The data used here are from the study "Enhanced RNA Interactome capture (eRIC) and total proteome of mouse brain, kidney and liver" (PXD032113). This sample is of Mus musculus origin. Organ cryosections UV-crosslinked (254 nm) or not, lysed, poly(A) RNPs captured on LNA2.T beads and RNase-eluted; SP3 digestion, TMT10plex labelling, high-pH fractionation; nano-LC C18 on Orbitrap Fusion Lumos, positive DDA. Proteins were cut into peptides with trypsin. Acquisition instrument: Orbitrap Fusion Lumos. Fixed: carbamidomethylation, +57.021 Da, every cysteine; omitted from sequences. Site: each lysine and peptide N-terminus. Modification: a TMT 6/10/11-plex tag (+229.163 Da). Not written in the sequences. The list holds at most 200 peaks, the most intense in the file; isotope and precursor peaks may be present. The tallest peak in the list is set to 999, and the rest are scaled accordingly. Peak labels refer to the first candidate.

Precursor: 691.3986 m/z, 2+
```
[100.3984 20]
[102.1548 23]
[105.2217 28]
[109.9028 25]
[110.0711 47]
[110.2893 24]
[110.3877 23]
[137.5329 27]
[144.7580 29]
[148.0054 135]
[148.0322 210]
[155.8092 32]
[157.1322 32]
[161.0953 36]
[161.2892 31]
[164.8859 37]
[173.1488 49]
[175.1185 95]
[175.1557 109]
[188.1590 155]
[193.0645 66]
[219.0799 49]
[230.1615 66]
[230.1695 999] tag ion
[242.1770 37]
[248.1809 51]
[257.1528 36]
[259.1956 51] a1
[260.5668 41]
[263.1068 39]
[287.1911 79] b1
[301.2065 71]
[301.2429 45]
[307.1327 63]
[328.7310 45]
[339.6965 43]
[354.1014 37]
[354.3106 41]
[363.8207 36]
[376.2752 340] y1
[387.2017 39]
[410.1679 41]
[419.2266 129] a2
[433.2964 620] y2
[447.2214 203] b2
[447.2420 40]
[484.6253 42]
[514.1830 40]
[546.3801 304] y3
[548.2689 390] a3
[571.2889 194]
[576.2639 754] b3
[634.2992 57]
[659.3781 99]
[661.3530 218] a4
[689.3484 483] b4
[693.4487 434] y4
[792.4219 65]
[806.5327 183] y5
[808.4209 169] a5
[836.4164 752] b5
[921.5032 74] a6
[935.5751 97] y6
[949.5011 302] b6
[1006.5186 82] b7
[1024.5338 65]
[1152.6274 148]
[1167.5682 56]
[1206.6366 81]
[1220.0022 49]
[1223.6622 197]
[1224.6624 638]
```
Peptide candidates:
  GCEIFIGK (near certain)
Modified residues: only the fixed ones; Theoretical neutral mass: 1380.7841 Da; Precursor error: -1.1 ppm; Explained intensity: 64%; Bond coverage: 7 of 7; Taxon: Mus musculus; Neutral mass: 1380.783 Da